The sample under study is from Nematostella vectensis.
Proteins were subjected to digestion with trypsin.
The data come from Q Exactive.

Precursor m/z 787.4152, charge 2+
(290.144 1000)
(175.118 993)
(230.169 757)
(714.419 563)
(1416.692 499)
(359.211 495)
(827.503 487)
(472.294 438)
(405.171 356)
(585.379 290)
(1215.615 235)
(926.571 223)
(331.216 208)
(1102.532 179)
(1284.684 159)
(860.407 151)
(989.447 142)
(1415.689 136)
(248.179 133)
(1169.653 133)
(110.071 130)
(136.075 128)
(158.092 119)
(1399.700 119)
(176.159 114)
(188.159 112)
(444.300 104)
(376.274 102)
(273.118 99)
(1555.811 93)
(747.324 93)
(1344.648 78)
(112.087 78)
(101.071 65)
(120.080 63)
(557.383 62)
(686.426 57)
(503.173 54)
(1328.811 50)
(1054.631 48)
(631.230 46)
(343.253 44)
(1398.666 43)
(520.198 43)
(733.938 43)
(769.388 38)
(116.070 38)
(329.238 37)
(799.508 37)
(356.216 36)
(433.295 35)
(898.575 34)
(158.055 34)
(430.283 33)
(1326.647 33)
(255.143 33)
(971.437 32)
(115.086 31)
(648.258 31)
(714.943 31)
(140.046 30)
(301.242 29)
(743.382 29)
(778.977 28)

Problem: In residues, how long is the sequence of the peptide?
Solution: 11 residues long.

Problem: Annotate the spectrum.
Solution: 175.118 = y1, 290.144 = y2, 405.171 = y3, 520.198 = y4, 648.258 = y5, 747.324 = y6, 860.407 = y7, 989.447 = y8, 1102.532 = y9, 1215.615 = y10, 359.211 = b1, 472.294 = b2, 585.379 = b3, 714.419 = b4, 827.503 = b5, 926.571 = b6, 1054.631 = b7, 1169.653 = b8, 1284.684 = b9, 1399.700 = b10, 158.092 = y1-NH3, 273.118 = y2-NH3, 503.173 = y4-NH3, 631.230 = y5-NH3, 971.437 = y8-H2O, 331.216 = a1, 444.300 = a2, 557.383 = a3, 686.426 = a4, 799.508 = a5, 898.575 = a6, 356.216 = int(LIE), 101.071 = imm. Q, 112.087 = imm. R-NH3, 230.169 = cleaved tag

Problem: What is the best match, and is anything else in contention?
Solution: (tmt)-ELIELVQDDDR
Match confidence: firm, 99%

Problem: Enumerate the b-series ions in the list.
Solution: b1, b2, b3, b4, b5, b6, b7, b8, b9 and b10.

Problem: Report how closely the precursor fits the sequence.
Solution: Expected m/z 787.4172; deviation -2.5 ppm.

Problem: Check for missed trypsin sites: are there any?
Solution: No site was missed.